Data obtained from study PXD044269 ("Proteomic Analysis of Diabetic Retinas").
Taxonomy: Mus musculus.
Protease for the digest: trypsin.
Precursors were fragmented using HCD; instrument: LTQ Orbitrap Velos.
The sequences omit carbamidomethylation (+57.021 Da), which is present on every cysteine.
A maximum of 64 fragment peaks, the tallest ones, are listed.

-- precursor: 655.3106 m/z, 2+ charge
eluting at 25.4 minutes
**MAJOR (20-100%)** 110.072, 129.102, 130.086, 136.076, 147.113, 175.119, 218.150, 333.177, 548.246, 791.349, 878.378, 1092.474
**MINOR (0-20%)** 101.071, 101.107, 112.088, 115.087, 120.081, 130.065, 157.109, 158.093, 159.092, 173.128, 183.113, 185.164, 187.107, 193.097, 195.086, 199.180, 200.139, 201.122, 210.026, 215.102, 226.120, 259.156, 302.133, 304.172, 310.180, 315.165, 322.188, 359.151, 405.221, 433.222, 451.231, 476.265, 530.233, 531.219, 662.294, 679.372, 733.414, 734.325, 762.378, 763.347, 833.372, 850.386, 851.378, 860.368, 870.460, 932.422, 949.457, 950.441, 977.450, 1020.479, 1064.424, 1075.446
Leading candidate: RFQ[Deamidated]DWGSVDAK [98%]
Formula: C58H84N16O19
Precursor error: -2.5 ppm
Backbone bonds with an ion: 8 of 10
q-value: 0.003
Protein's organism: Mus musculus
Measured neutral mass: 1308.607 Da
Annotated peaks:
| m/z | ion |
|---|---|
| 129.102 | y1-18 |
| 218.150 | y2 |
| 147.113 | y1 |
| 548.246 | b4 |
| 130.086 | y1-17 |
| 1092.474 | b9 |
| 878.378 | b7 |
| 333.177 | y3 |
| 791.349 | b6 |
| 531.219 | b4-17 |
| 949.457 | a8 |
| 200.139 | y2-18 |
| 860.368 | b7-18 |
| 120.081 | imm. F |
| 433.222 | b3 |
| 201.122 | y2-17 |
| 850.386 | a7 |
| 734.325 | b5 |
| 1075.446 | b9-17 |
| 215.102 | int(VD) |
| 112.088 | imm. R-17 |
| 977.450 | b8 |
| 159.092 | imm. W |
| 302.133 | int(SVD) |
| 187.107 | int(SV) |
| 101.107 | imm. K |
| 762.378 | y7 |
| 763.347 | a6 |
| 315.165 | y3-18 |
| 359.151 | b5-17^2+ |
| 530.233 | b4-18 |
| 405.221 | a3 |